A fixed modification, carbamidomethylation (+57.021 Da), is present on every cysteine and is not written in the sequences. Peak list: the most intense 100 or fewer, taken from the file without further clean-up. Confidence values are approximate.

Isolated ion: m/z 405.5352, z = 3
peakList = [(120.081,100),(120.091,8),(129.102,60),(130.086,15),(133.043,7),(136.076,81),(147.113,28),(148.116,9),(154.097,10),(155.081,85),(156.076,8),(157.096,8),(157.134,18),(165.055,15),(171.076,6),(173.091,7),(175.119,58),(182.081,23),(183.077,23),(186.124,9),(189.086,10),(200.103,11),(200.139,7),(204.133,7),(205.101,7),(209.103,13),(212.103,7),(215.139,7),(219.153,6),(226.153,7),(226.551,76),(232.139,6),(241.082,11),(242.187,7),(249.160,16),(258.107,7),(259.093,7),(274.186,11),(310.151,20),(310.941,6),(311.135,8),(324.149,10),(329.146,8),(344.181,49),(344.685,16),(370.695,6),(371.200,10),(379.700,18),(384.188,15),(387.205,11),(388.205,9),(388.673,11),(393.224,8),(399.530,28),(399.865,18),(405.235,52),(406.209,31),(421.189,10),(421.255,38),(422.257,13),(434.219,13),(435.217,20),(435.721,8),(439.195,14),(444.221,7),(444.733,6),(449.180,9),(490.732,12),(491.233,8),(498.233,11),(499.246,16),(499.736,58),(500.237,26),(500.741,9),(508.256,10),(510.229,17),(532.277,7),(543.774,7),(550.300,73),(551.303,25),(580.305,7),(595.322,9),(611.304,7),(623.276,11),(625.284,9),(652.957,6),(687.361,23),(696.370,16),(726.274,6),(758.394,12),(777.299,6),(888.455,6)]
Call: QAQEAHEFVR (confidence 99%)
Elemental formula: C52H79N17O17; Monoisotopic mass: 1213.5840 Da; Bonds covered: 9 of 9; Organism: Fervidobacterium changbaicum; Observed mass: 1213.584 Da; Peptide ends: one end was not made by the enzyme; Order taken from the database: none
Peak identities:
120.081 F immonium
550.300 y4
499.736 y8-NH3^2+
175.119 y1
344.181 y5^2+
421.255 y3
399.530 precursor-H2O^3+
500.237 y8-NH3^2+ 13C
551.303 y4 13C
183.077 b2-NH3
687.361 y5
435.217 y7-H2O^2+
310.151 b3-H2O
379.700 y6^2+
399.865 precursor-H2O^3+ 13C
510.229 b5-H2O
499.246 y8-H2O^2+
344.685 y5^2+ 13C
439.195 b4-H2O
209.103 int AH
422.257 y3 13C
758.394 y6
200.103 b2
274.186 y2
388.673 b7-H2O^2+
508.256 y8^2+
324.149 b6-H2O^2+
500.741 y8-NH3^2+ 13C2
329.146 int AQE
435.721 y7-H2O^2+ 13C
311.135 b3-NH3
532.277 y4-H2O
258.107 int QE
543.774 y9^2+
444.221 y7^2+
370.695 y6-H2O^2+

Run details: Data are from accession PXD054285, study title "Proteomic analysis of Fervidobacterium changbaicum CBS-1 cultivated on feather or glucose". Sample species: Fervidobacterium changbaicum. Conditions of this sample: strain: CBS-1; genome: CP026721. Protein digestion was performed with trypsin. Recorded on Orbitrap Exploris 480.